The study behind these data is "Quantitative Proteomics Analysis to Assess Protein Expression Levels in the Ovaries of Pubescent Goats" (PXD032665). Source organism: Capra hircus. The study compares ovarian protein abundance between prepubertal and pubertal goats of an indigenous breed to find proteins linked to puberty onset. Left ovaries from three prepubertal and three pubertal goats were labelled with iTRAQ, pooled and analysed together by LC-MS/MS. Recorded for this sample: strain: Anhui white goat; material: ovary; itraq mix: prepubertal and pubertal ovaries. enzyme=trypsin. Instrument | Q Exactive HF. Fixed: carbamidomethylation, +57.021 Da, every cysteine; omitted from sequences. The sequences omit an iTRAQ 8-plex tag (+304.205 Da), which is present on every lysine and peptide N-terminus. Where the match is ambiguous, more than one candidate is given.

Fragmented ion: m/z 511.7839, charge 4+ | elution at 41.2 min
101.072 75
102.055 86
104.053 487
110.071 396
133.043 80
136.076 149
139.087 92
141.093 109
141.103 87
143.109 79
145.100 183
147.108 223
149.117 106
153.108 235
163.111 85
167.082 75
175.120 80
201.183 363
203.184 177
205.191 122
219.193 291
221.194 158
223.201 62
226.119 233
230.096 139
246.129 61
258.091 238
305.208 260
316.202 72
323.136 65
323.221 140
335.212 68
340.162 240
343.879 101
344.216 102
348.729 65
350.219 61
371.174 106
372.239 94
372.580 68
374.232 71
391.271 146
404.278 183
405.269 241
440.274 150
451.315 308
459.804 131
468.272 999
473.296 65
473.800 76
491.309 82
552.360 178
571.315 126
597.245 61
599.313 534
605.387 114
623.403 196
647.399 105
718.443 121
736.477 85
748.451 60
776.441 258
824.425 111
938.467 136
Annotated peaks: y1 +K (451.315); y2 +T (552.360); y3 +A (623.403); y4 +I (736.477); b1 +Y (468.272); b2 +M (599.313); b4 +PQ (824.425); b5 +N (938.467); y3-H2O (605.387); a1 (440.274); a2 (571.315); int PQN (340.162); int PCI (371.174); int PQNPC (597.245); immonium Q (101.072); immonium M (104.053); immonium C(cam) (133.043); immonium Y (136.076); cleaved tag (305.208)
Best hit: YMPQNPCIIATK
Certainty: confident, 99%
Molecular formula: C77[13C]14H150N22[15N]2O24S2 | Calculated mass: 2043.1107 Da | Precursor mass error: -2.0 ppm | Cleavages seen: 8 of 11 | Stretches of unproven order: P3-Q4, P6-I8